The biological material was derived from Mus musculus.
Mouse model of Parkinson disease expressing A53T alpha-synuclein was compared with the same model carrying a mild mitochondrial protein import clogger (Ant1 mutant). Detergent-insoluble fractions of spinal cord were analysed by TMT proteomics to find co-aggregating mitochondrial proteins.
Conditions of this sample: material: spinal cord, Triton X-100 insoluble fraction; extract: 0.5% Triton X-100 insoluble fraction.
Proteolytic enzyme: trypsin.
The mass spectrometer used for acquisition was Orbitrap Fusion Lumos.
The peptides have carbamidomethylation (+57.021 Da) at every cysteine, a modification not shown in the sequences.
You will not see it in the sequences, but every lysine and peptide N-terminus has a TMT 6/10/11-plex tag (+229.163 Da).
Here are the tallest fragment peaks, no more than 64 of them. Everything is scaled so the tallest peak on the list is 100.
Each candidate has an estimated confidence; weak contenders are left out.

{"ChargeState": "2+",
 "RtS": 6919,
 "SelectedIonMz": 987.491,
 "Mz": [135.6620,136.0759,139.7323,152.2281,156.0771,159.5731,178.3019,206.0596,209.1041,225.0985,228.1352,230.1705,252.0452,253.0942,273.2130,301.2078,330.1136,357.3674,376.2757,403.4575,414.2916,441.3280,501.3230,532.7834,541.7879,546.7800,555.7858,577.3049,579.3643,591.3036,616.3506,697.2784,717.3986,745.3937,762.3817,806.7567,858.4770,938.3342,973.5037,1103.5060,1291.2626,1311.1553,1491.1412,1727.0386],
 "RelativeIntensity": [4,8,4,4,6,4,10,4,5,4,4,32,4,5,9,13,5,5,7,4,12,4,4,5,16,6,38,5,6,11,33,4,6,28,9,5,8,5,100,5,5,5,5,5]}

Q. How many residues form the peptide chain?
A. Number of residues: 16.

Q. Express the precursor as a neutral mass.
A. M = (m/z − 1.00728) × 2 = 1972.967 Da.

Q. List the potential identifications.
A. AISDELDHALNDMTSI - 99%

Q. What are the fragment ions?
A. 209.1041 is int HA; 225.0985 is int DH-CO; 228.1352 is int LN; 230.1705 is cleaved tag; 253.0942 is int DH; 273.2130 is a1; 301.2078 is b1; 414.2916 is b2; 501.3230 is b3; 546.7800 is b8-H2O^2+; 555.7858 is b8^2+; 591.3036 is b9^2+; 616.3506 is b4; 717.3986 is a5; 745.3937 is b5; 762.3817 is b12^2+; 858.4770 is b6; 973.5037 is b7